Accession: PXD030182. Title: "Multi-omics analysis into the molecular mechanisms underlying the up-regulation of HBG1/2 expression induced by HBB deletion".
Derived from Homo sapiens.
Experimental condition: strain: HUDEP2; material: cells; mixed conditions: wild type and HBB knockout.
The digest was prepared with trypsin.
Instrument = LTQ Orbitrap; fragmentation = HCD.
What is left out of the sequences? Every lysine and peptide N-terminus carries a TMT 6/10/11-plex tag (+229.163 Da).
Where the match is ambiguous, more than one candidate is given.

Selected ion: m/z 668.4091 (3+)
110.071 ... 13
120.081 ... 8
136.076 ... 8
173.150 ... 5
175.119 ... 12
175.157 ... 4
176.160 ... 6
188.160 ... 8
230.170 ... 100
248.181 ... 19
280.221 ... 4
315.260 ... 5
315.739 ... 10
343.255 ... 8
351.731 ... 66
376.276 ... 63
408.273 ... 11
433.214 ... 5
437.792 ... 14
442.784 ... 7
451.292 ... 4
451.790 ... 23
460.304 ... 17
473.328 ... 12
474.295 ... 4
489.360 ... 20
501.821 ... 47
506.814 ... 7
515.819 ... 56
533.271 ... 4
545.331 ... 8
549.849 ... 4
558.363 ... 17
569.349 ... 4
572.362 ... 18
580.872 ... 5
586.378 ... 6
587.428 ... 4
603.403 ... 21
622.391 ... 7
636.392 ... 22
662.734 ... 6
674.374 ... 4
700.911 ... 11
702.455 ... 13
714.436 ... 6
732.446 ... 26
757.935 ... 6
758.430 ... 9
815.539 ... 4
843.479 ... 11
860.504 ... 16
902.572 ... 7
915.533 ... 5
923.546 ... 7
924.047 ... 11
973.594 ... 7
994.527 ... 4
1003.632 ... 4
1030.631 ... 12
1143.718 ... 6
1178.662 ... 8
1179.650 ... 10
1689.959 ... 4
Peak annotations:
mz,ion
230.17,tag ion
351.73,b2++
376.28,y1
408.27,b3++
442.78,b4-H2O++
451.79,b4++
489.36,y2
506.81,b5-H2O++
515.82,b5++
572.36,b6++
586.38,y3-NH3
587.43,b1
603.40,y3
636.39,b7++
662.73,parent-NH3+++
700.91,b8++
702.46,b2
714.44,y4-H2O
732.45,y4
757.94,b9++
758.43,b9++ 13C
815.54,b3
843.48,y5-NH3
860.50,y5
902.57,b4
973.59,y6
1030.63,b5
1143.72,b6
Peptide candidates:
* KDLSQLQENLK 0.99
PTMs: only the fixed ones | Formula: C80[13C]12H158N19[15N]3O26 | Matched intensity: 64% | Cleavages seen: 10 of 10 | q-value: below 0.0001 | Protein: Cell division cycle and apoptosis regulator protein 1 (CCAR1, Q8IX12) | Location: 1088-1098 | Organism: Homo sapiens | Order not shown by the fragments: none